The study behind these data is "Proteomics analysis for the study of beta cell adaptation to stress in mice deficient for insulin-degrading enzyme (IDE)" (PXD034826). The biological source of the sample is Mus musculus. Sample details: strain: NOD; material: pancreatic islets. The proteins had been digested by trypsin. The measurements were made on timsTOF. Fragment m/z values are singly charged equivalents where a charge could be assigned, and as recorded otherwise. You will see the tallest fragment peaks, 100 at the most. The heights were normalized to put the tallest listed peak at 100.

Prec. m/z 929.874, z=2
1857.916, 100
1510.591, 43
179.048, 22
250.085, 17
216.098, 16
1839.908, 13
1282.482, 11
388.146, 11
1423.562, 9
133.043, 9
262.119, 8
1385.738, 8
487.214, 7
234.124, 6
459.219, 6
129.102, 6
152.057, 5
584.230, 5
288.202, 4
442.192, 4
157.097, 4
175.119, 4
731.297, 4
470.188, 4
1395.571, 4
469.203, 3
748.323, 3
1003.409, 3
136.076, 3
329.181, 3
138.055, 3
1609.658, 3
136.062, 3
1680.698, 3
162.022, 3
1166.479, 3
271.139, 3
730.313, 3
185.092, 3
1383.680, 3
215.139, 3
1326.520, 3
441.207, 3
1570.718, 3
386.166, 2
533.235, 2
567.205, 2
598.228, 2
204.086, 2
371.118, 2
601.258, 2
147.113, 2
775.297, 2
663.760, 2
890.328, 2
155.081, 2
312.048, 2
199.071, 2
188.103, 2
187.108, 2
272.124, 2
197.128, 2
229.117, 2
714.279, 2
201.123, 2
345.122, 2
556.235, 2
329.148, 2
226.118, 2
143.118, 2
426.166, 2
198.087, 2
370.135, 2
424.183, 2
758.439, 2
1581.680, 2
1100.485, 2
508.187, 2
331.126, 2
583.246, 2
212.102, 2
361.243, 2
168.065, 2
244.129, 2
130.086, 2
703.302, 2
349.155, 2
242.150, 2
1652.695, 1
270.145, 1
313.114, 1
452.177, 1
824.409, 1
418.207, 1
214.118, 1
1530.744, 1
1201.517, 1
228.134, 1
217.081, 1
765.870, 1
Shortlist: {"SPC(cam)YIDRDC(cam)DLDVAC(cam)": 0.99}
Modifications: carbamidomethylation on C3, carbamidomethylation on C9 and carbamidomethylation on C15
Elemental formula: C74H115N21O29S3
Explained intensity: 27%
Cleavages seen: 9 of 14
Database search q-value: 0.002
Neutral mass: 1857.733 Da
Order not shown by the fragments: S1-P2, I5-C9
Explained peaks:
y1+: 179.048
y2+: 250.085
y3+: 349.155
b2+: 185.092
b3+: 345.122
b4+: 508.187
b9++: 584.230
b10+: 1282.482
b11+: 1395.571
b12+: 1510.591
b13+: 1609.658
b14+: 1680.698
a2+: 157.097
a14+: 1652.695
immonium C(cam): 133.043
immonium Y: 136.076